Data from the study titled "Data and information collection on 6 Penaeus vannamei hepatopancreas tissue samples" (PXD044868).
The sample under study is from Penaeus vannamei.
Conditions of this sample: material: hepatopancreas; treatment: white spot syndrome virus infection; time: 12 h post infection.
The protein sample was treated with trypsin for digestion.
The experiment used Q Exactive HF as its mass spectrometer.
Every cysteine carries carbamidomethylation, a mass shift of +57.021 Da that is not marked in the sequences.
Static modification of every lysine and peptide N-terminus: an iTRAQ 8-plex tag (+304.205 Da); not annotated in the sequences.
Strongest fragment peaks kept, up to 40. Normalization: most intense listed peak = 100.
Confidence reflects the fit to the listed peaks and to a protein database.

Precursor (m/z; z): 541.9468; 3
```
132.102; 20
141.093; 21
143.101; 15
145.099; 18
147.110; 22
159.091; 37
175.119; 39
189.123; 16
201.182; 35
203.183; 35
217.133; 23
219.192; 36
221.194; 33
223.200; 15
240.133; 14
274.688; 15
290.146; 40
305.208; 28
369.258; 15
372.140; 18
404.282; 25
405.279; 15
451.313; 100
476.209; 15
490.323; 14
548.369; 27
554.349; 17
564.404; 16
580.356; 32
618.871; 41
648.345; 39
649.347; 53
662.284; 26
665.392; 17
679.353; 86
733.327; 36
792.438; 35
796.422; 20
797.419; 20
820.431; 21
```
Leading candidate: TASDIVAWADDR, probability 99%
PTMs: only the fixed ones
Calculated monoisotopic mass: 1622.8207 Da
Bond coverage: 7 of 11
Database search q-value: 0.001
Order not fixed by the main ion series: T1-D4, A9-D10
Peak assignments: 159.091 = W immonium; 175.119 = y1+; 290.146 = y2+; 476.209 = y4+; 662.284 = y5+; 679.353 = b4+; 733.327 = y6+; 792.438 = b5+